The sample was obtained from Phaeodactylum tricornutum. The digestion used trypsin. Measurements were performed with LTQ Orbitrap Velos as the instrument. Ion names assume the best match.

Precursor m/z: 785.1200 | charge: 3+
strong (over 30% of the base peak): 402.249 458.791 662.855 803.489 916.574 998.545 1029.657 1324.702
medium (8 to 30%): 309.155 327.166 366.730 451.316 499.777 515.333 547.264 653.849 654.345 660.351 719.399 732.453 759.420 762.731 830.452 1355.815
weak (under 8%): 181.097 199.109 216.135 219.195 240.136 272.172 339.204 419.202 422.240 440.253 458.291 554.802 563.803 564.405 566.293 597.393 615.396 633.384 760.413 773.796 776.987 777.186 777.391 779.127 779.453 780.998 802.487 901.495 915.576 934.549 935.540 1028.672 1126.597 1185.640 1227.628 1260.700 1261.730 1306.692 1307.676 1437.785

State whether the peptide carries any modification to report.
Yes. Present: an iTRAQ 8-plex tag on the N-terminus and oxidation on M18.

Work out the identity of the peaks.
181.097 = internal PT-H2O; 199.109 = internal PT; 272.172 = y2; 309.155 = internal PTQ-H2O; 327.166 = internal PTQ; 339.204 = internal PAAV; 419.202 = y3; 499.777 = y9^2+; 547.264 = y4; 563.803 = y10^2+; 566.293 = internal PTQPAA; 633.384 = b4; 653.849 = y12-H2O^2+; 654.345 = y12-NH3^2+; 660.351 = y5; 662.855 = y12^2+; 719.399 = y13^2+; 732.453 = b5; 759.420 = y6; 779.127 = precursor-H2O^3+; 779.453 = precursor-NH3^3+; 803.489 = b6; 830.452 = y7; 901.495 = y8; 916.574 = b7; 934.549 = y9-CH4SO; 998.545 = y9; 1029.657 = b8; 1126.597 = y10; 1260.700 = y12-CH4SO; 1306.692 = y12-H2O; 1307.676 = y12-NH3; 1324.702 = y12; 1355.815 = b11; 1437.785 = y13

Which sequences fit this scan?
(itraq8)-GTGLVAILPTQPAAVLQM(ox)PR
Estimated probability: 99%
Close rivals: n/a

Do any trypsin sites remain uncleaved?
It has none.